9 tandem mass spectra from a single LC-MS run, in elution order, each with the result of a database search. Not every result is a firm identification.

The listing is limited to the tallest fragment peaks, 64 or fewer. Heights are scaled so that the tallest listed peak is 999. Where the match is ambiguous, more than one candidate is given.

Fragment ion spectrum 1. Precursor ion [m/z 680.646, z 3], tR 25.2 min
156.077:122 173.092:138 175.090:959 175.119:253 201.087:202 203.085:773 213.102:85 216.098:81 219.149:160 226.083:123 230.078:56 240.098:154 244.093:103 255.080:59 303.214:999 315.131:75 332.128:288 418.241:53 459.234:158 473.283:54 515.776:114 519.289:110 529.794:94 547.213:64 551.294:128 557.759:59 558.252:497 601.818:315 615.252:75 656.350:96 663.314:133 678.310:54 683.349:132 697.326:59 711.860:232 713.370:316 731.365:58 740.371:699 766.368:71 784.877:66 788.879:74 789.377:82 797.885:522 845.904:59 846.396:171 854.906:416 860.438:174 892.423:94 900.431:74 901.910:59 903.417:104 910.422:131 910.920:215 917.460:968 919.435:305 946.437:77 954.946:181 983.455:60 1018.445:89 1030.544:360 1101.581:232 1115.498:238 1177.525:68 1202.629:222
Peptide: MAENN(deam)GGYTAIGFGHTDKR, probability 0.90
Matched intensity: 81%; Bonds covered: 18 of 18; Source protein: fructose-bisphosphate aldolase (fbaB, A0A6L9JLD9)
Assignments:
173.092  internal-TA
175.090  a2
175.119  y1
201.087  internal-AE
203.085  b2
216.098  internal-EN-CO
226.083  internal-EN-H2O
230.078  internal-NN(deam)
244.093  internal-EN
303.214  y2
315.131  internal-AEN
332.128  b3
418.241  y3
459.234  y8++
515.776  y9++
519.289  y4
551.294  y10++
601.818  y11++
656.350  y5
683.349  y12++
711.860  y13++
713.370  y6
731.365  y14-H2O++
740.371  y14++
788.879  y15-H2O++
789.377  y15-NH3++
797.885  y15++
845.904  y16-H2O++
846.396  y16-NH3++
854.906  y16++
860.438  y7
900.431  y8-NH3
910.422  y17-H2O++
910.920  y17-NH3++
917.460  y8
919.435  y17++
946.437  y18-NH3++
954.946  y18++
1030.544  y9
1101.581  y10
1202.629  y11

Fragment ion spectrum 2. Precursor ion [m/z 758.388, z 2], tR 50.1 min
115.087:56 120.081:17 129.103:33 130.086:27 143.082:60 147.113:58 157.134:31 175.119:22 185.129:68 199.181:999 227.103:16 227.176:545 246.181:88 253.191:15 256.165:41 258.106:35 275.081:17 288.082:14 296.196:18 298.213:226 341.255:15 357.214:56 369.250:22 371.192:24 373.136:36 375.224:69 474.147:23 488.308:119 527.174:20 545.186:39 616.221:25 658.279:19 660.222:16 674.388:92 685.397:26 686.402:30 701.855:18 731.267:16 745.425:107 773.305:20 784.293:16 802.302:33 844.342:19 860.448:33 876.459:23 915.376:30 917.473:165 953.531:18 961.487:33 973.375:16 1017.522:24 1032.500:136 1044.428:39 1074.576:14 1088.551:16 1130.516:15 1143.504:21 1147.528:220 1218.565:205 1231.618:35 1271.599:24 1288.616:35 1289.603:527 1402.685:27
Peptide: IIAADN(deam)GDAWLEVK, probability 0.99
Matched intensity: 85%; Bonds covered: 13 of 13; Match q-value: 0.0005; Source protein: Chaperone protein DnaK (dnaK, Q7N8Y4)
Assignments:
115.087  internal-AA-CO
129.103  y1-H2O
130.086  y1-NH3
143.082  internal-AA
147.113  y1
157.134  internal-IA-CO
185.129  internal-IA
199.181  a2
227.176  b2
246.181  y2
256.165  internal-IAA
258.106  internal-AAD
288.082  internal-DN(deam)G
298.213  b3
341.255  a4
357.214  y3-H2O
369.250  b4
371.192  internal-IAAD
373.136  internal-AADN(deam)
375.224  y3
488.308  y4
674.388  y5
745.425  y6
860.448  y7
917.473  y8
1032.500  y9
1147.528  y10
1218.565  y11
1271.599  y12-H2O
1289.603  y12
1402.685  y13

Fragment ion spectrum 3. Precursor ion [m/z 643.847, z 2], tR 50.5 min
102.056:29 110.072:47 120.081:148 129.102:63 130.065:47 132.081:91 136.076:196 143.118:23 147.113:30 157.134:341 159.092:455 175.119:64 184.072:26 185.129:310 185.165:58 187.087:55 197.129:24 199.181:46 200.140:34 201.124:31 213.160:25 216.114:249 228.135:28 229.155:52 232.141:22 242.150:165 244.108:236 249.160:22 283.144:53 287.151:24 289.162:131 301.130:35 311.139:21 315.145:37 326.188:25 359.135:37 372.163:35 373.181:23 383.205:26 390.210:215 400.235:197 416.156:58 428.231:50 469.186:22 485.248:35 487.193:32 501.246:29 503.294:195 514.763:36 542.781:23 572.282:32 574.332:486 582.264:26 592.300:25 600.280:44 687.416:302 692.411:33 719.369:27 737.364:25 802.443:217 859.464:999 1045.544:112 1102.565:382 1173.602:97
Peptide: LAGWGDIALTGGR, probability 0.99
Matched intensity: 80%; Bonds covered: 12 of 12; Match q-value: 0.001; Source protein: MIP family channel protein (GPY51_06850, A0A6L9JHE6)
Assignments:
157.134  a2
159.092  immonium W
175.119  y1
185.129  b2
216.114  internal-GW-CO
232.141  y2
242.150  b3
244.108  internal-GW
289.162  y3
301.130  internal-GWG
315.145  internal-AGW
359.135  internal-WGD
372.163  internal-AGWG
373.181  y4-NH3
390.210  y4
400.235  a4
416.156  internal-GWGD
428.231  b4
485.248  b5
503.294  y5
514.763  y10-NH3++
542.781  y11-H2O++
572.282  a6
574.332  y6
582.264  b6-H2O
600.280  b6
687.416  y7
802.443  y8
859.464  y9
1045.544  y10
1102.565  y11
1173.602  y12

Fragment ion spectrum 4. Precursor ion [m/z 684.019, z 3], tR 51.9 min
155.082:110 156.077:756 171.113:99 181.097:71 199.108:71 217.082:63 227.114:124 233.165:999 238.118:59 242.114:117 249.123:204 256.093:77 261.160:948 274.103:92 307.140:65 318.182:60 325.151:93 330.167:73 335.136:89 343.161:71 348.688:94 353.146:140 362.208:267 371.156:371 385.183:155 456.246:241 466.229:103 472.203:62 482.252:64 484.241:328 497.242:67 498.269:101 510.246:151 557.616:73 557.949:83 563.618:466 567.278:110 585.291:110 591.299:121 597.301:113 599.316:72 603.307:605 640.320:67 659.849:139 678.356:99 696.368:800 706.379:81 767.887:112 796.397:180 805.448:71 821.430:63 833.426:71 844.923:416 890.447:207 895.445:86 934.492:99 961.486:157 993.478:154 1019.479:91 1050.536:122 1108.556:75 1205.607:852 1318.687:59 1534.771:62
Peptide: IFTPGSELPFAGHPTIGTAH, probability 0.99
Matched intensity: 75%; Bonds covered: 16 of 19; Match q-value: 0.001; Source protein: PhzF family phenazine biosynthesis isomerase (GPY51_20220, A0A6L9JP26)
Assignments:
155.082  internal-PG
156.077  y1
171.113  internal-IG
181.097  internal-TP-H2O
199.108  internal-TP
217.082  internal-SE
227.114  y2
233.165  a2
242.114  internal-PGS
249.123  internal-FT
256.093  internal-GSE-H2O
261.160  b2
274.103  internal-GSE
330.167  internal-SEL
343.161  internal-TPGS
348.688  y7++
362.208  b3
371.156  internal-PGSE
385.183  y4
484.241  internal-PGSEL
498.269  y5
510.246  internal-PFAGH
563.618  y17+++
597.301  y18+++
599.316  y6
659.849  y13++
696.368  y7
767.887  y15++
796.397  y16++
833.426  y8
844.923  y17++
890.447  y9
895.445  y18++
961.486  y10
1108.556  y11
1205.607  y12
1318.687  y13
1534.771  y15

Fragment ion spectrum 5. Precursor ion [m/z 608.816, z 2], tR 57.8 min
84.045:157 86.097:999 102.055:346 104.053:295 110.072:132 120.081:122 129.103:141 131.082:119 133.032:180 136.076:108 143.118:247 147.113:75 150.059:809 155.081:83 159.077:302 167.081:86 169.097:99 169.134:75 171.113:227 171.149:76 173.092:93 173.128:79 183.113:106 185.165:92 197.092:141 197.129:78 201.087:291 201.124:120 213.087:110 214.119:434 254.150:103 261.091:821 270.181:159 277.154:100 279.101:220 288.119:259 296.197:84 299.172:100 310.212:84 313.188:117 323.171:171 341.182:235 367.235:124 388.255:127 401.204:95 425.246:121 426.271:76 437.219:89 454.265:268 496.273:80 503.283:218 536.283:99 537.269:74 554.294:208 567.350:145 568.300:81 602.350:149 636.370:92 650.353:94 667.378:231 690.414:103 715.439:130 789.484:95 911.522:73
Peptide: VNPGSVILSAEM, probability 0.90
Matched intensity: 53%; Bonds covered: 5 of 11; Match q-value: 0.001; Source protein: Isocitrate dehydrogenase [NADP] (GPY51_01380, A0A6L9JME1)
Assignments:
84.045  immonium E-H2O
86.097  immonium L/I
102.055  immonium E
104.053  immonium M
150.059  y1
197.092  b2-NH3
214.119  b2
261.091  y2-H2O
279.101  y2
288.119  internal-SAE
341.182  internal-PGSV
401.204  internal-LSAE
437.219  b5-H2O
454.265  internal-PGSVI
536.283  b6-H2O
537.269  b6-NH3
554.294  b6
567.350  internal-PGSVIL
650.353  b7-NH3
667.378  b7

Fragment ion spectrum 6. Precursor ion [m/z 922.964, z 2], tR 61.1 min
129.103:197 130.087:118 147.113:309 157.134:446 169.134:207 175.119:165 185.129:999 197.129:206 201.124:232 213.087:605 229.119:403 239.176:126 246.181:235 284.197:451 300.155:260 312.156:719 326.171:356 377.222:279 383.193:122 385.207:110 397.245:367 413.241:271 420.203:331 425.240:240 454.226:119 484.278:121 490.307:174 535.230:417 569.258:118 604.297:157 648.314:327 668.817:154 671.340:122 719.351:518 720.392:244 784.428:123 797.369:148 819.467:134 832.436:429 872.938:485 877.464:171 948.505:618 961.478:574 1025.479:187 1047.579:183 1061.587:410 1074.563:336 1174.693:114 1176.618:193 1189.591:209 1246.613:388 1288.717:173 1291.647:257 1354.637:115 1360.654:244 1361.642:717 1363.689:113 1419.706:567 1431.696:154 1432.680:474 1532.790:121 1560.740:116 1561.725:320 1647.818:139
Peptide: VPDIGADEVEVTEIMVK selected as M+1, probability 0.90
Matched intensity: 39%; Bonds covered: 14 of 16; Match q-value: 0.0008; Source protein: Acetyltransferase component of pyruvate dehydrogenase complex (aceF, A0A6L9JLF1)
Assignments:
129.103  y1-H2O
130.087  y1-NH3
147.113  y1
169.134  a2
197.129  b2
246.181  y2
312.156  b3
326.171  internal-PDI
377.222  y3
383.193  internal-PDIG
397.245  a4
425.240  b4
454.226  internal-PDIGA
490.307  y4
569.258  internal-PDIGAD
720.392  y6
797.369  b8
819.467  y7
872.938  y16++
948.505  y8
1025.479  b10
1047.579  y9
1176.618  y10
1291.647  y11
1354.637  b13
1419.706  y13
1532.790  y14
1647.818  y15
Likely co-fragmented peptide: ALVEANGDIELAIDNMR [z=2] - y1 175.119, b2 185.129, b3 284.197, b4 413.241, y3 420.203, b5 484.278, y4 535.230, y5 648.314, y6 719.351, y7 832.436, y8 961.478, y9 1074.563, y10 1189.591, y11 1246.613, y12 1360.654, y13 1431.696, y14 1560.740

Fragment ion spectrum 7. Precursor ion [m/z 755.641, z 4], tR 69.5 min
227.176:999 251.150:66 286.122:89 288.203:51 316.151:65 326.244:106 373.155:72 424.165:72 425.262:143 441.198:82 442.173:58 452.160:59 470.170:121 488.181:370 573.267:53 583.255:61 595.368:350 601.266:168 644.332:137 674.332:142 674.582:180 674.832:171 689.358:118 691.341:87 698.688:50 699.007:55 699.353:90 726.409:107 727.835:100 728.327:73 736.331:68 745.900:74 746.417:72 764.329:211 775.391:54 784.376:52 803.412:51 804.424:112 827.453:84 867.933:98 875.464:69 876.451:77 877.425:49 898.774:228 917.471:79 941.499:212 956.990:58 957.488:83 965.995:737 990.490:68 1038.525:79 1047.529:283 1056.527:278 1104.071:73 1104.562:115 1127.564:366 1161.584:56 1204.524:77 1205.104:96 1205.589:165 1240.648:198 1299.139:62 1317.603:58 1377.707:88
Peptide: ILVPGMSDIYPVEDLHLAN(deam)NTMGIHLR, probability 0.95
Matched intensity: 81%; Bonds covered: 22 of 26; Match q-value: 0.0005; Source protein: 30S ribosomal protein S12 methylthiotransferase accessory factor YcaO (GPY51_05545, A0A6L9JJS7)
Assignments:
227.176  b2
251.150  internal-LH
286.122  internal-PGM
288.203  y2
316.151  internal-SDI
326.244  b3
373.155  internal-PGMS
425.262  y3
441.198  internal-PVED
488.181  internal-PGMSD
595.368  y5
601.266  internal-PGMSDI
644.332  y17+++
674.332  y24++++
674.582  y24++++ M+1
674.832  y24++++ M+2
689.358  y12++
691.341  internal-PVEDLH
698.688  y18+++
726.409  y6
745.900  y13++
803.412  y14++
827.453  y7
867.933  y15++
898.774  y24+++
917.471  y16++
941.499  y8
956.990  y17-H2O++
957.488  y17-NH3++
965.995  y17++
1038.525  y9-H2O
1047.529  y18++
1056.527  y9
1104.071  y19++
1104.562  y19++ M+1
1127.564  y10
1161.584  y20++
1205.104  y21++
1205.589  y21++ M+1
1240.648  y11
1299.139  y23++
1377.707  y12

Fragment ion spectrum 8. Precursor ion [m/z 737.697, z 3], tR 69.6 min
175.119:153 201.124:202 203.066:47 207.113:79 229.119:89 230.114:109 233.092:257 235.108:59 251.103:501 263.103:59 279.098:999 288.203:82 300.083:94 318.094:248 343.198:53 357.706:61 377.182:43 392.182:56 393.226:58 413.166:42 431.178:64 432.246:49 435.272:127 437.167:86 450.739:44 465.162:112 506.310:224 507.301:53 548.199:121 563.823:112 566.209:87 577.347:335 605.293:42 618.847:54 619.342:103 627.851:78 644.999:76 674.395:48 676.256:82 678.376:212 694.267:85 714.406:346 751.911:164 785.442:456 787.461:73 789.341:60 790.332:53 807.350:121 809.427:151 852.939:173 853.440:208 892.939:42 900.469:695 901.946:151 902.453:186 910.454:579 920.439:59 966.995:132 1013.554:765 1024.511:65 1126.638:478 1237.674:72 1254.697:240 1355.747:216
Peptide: YDIN(deam)SDFTQLLDAHAAFLR, probability 0.99
Matched intensity: 87%; Bonds covered: 18 of 18; Source protein: Peptidoglycan-associated lipoprotein (pal, A0A6L9JI69)
Assignments:
175.119  y1
201.124  internal-DI-CO
203.066  internal-N(deam)S
229.119  internal-DI
230.114  internal-TQ
235.108  internal-DF-CO
251.103  a2
263.103  internal-DF
279.098  b2
288.203  y2
300.083  internal-N(deam)SD-H2O
318.094  internal-N(deam)SD
343.198  internal-TQL
357.706  y6++
377.182  internal-FTQ
392.182  b3
393.226  y7++
431.178  internal-DIN(deam)S
435.272  y3
450.739  y8++
465.162  internal-N(deam)SDF
506.310  y4
563.823  y10++
577.347  y5
618.847  y11-H2O++
619.342  y11-NH3++
627.851  y11++
644.999  y17+++
678.376  y12++
714.406  y6
751.911  y13++
785.442  y7
809.427  y14++
852.939  y15++
853.440  y15++ M+1
900.469  y8
901.946  y16-NH3++
902.453  y16-NH3++ M+1
910.454  y16++
966.995  y17++
1013.554  y9
1024.511  y18++
1126.638  y10
1237.674  y11-NH3
1254.697  y11
1355.747  y12

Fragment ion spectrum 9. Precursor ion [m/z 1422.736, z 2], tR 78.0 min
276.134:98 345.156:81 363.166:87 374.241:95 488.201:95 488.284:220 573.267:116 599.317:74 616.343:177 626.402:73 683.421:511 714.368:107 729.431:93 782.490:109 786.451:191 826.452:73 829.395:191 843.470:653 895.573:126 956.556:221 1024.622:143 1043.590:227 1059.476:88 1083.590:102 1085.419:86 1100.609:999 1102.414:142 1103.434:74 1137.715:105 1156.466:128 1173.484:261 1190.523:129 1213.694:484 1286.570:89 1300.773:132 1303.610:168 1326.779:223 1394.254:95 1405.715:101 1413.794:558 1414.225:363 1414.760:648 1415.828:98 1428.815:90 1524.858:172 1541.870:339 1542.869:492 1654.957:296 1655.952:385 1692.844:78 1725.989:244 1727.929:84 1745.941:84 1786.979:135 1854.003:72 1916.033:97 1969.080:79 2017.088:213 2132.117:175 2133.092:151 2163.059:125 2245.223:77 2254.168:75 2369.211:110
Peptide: QFSLN(deam)GDNNQALQSLLGSLGGLQNNLK, probability 0.75; QFSLNGDNN(deam)QALQSLLGSLGGLQNNLK, probability 0.15; QFSLNGDN(deam)NQALQSLLGSLGGLQNNLK, probability 0.05
These differ only in where the modification sits.
Source protein: DUF2884 family protein (GPY51_13930, A0A6L9JPB3)
Assignments for the leading candidate:
276.134  b2
345.156  b3-H2O
363.166  b3
374.241  y3
488.284  y4
573.267  b5-H2O
599.317  y5-NH3
616.343  y5
729.431  y6
786.451  y7
826.452  y8-NH3
843.470  y8
956.556  y9
1043.590  y10
1083.590  y11-NH3
1100.609  y11
1173.484  b11-NH3
1190.523  b11
1213.694  y12
1286.570  b12-NH3
1326.779  y13
1414.225  p-NH3++
1524.858  y15-NH3
1541.870  y15
1542.869  y15 M+1
1654.957  y16
1655.952  y16 M+1
1725.989  y17
2254.168  y22
2369.211  y23

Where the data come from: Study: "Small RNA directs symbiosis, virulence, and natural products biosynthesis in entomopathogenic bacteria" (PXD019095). This sample is of Photorhabdus laumondii origin. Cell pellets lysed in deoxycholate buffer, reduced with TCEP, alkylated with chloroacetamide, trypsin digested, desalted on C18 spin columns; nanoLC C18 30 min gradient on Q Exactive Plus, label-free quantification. Proteins were proteolysed with trypsin.